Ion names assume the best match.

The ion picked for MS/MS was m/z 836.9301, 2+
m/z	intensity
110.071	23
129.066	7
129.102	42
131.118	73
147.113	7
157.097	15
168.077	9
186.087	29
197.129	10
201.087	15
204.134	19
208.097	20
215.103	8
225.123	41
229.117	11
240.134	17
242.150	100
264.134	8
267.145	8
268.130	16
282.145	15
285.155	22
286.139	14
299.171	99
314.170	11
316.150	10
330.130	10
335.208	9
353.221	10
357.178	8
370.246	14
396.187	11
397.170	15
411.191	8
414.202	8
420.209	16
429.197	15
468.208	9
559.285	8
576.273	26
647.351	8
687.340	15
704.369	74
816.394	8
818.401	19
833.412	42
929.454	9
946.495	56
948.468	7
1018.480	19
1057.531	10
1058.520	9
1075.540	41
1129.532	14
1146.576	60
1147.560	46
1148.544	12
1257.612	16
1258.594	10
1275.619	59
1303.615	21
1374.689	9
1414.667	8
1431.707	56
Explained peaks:
147.113 y(1)+
204.134 y(2)+
420.209 y(4)+
647.351 y(6)+
704.369 y(7)+
833.412 y(8)+
946.495 y(9)+
1075.540 y(10)+
1146.576 y(11)+
1275.619 y(12)+
1374.689 y(13)+
1431.707 y(14)+
242.150 b(2)+
299.171 b(3)+
129.102 y(1)-H2O+
316.150 y(3)-NH3+
559.285 y(5)-NH3+
687.340 y(7)-NH3+
1057.531 y(10)-H2O+
1058.520 y(10)-NH3+
1257.612 y(12)-H2O+
1258.594 y(12)-NH3+
225.123 b(2)-NH3+
282.145 b(3)-NH3+
129.066 GA internal
157.097 GV internal
186.087 QG internal
201.087 EA internal
229.117 VE internal
268.130 GVE-H2O internal
285.155 QGV internal
286.139 GVE internal
314.170 AEL internal
330.130 EAE internal
357.178 GVEA internal
414.202 QGVE internal
429.197 VEAE internal
Putative IDs:
1) LQGVEAELEGARSEGK (99%)
Elemental formula: C69H117N21O27 | Share of listed intensity explained: 69% | Bond coverage: 12 of 15

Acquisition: Sample conditions: run type: standard. Method used for fragmentation: HCD. The sample consists of synthetic peptides.